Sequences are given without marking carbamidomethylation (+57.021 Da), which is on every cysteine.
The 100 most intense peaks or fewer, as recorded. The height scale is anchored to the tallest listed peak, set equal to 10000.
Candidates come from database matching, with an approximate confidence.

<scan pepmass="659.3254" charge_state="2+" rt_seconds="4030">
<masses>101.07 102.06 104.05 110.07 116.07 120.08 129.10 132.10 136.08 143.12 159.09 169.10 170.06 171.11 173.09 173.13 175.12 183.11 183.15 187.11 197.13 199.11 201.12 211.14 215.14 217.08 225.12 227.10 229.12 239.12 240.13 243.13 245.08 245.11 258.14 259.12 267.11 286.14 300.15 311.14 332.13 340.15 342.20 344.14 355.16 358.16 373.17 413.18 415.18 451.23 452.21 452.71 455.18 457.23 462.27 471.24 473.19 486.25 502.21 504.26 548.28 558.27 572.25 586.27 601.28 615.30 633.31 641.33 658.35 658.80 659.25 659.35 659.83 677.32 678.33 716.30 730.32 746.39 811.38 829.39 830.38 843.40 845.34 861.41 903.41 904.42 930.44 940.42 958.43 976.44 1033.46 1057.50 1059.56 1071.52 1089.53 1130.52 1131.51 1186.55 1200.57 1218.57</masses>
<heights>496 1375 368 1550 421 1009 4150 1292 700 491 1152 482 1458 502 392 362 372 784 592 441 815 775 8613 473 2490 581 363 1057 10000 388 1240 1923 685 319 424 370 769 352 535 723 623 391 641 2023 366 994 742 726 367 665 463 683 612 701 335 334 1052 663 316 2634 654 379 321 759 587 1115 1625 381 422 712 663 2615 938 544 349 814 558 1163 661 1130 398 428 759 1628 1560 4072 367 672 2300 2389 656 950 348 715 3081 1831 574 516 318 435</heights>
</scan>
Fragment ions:
- y(1), 132.10
- y(4), 504.26
- y(5), 633.31
- y(6), 746.39
- y(7), 861.41
- y(8), 976.44
- y(9), 1089.53
- y(10), 1218.57
- b(2), 229.12
- b(3), 342.20
- b(4), 457.23
- b(5), 572.25
- b(9), 1057.50
- b(10), 1186.55
- y(2)-H2O, 243.13
- y(3)-H2O, 358.16
- y(4)-H2O, 486.25
- y(5)-H2O, 615.30
- y(8)-H2O, 958.43
- y(9)-H2O, 1071.52
- y(10)-H2O, 1200.57
- y(10)-NH3++, 601.28
- a(2), 201.12
- int. DE-CO, 217.08
- int. EK-H2O, 240.13
- int. DE, 245.08
- int. EK, 258.14
- int. LDD, 344.14
- int. EKD-H2O, 355.16
- int. EKD, 373.17
- int. ELDD, 473.19
- Imm-E, 102.06
Interpretation: VELDDLEKDEL (99%)
Modified residues: none
Molecular formula: C56H92N12O24
Bond coverage: 9 of 10
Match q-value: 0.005
From protein: Protein disulfide-isomerase A6 (Pdia6, Q922R8)
Organism: Mus musculus
Precursor neutral mass: 1316.636 Da
Order taken from the database: K8-D9

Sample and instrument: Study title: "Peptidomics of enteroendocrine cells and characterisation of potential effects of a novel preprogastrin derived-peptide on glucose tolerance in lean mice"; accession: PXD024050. The sample is from Mus musculus. Protease treatment was omitted before the peptides were measured. Mass spectrometer used: Q Exactive.